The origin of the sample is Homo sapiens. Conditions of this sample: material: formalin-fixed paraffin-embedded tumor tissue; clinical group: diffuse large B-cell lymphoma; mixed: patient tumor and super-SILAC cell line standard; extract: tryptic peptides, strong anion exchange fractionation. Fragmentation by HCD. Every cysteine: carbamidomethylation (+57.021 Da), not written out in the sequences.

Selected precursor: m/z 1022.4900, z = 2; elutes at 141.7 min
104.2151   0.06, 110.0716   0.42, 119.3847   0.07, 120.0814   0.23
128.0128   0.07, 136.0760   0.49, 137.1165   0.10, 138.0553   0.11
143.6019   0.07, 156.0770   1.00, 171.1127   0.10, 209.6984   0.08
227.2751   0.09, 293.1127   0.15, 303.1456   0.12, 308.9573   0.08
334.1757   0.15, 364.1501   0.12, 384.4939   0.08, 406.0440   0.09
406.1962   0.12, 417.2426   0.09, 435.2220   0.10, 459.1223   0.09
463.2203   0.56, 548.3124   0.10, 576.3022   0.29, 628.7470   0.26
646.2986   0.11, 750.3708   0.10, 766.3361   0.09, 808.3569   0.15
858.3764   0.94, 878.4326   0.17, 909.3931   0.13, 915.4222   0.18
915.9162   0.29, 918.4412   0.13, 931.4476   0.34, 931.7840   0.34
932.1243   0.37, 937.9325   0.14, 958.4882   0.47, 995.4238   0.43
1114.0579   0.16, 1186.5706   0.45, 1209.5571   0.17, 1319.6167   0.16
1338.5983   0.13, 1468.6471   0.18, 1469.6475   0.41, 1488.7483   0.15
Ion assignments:
y1 +H	156.08
y2 +F	303.15
y6	646.30
y8 +PD	858.38
y9 +H	995.42
y11 +TL	1209.56
y13 +MQ	1468.65
b2 +VA	171.11
b3 +Y	334.18
b4 +E	463.22
b5 +I	576.30
b10	1186.57
y12-H2O	1319.62
b8-H2O	918.44
a4	435.22
internal YE	293.11
internal AYE	364.15
internal YEI	406.20
immonium H	110.07
immonium F	120.08
immonium Y	136.08
Leading candidate: VAYEIMQTLHPDASANFH 0.99
Mods: none | Chemical formula: C91H134N24O28S | Calculated monoisotopic mass: 2042.9520 Da | Bonds covered: 10 of 17 | Source protein: Alpha-(1,6)-fucosyltransferase (FUT8, Q9BYC5) | Taxon: Homo sapiens | Order not shown by the fragments: V1-A2, M6-Q7, T8-L9, P11-D12, A13-N16